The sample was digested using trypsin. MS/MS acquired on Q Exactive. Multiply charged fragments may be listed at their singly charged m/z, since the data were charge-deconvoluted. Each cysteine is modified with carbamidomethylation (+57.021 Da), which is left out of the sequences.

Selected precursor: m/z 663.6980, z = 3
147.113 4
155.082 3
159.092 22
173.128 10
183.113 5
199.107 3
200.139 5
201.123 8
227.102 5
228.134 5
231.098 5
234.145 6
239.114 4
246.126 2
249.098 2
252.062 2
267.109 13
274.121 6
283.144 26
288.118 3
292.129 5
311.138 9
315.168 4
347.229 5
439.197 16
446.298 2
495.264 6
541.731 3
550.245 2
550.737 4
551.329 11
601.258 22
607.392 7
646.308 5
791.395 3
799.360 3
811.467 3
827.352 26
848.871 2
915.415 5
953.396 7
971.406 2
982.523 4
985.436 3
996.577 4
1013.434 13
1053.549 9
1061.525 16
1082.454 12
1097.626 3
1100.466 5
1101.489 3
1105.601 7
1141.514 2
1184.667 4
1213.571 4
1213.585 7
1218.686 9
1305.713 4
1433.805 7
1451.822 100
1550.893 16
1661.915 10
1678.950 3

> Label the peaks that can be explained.
147.113 [y1], 234.145 [y2], 347.229 [y3], 446.298 [y4], 811.467 [y7], 996.577 [y9], 1097.626 [y10], 1184.667 [y11], 1451.822 [y14], 1550.893 [y15], 1678.950 [y16], 311.138 [b2], 439.197 [b3], 1433.805 [y14-H2O], 1661.915 [y16-NH3], 283.144 [a2], 155.082 [int PG], 173.128 [int LS-CO], 183.113 [int LS-H2O], 200.139 [int QV-CO], 201.123 [int LS], 228.134 [int QV], 239.114 [int HE-CO], 249.098 [int HE-H2O], 267.109 [int HE], 292.129 [int YQ]

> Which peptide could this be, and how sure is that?
  FYQVPGLSTGKHEVVLSK | confident, 99%

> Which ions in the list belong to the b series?
b2 and b3.

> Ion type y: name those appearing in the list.
y1, y2, y3, y4, y7, y9, y10, y11, y14, y15 and y16.

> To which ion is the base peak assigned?
The signal at m/z 1451.822 is annotated y14: the last 14 residues (PGLSTGKHEVVLSK), charge 1+.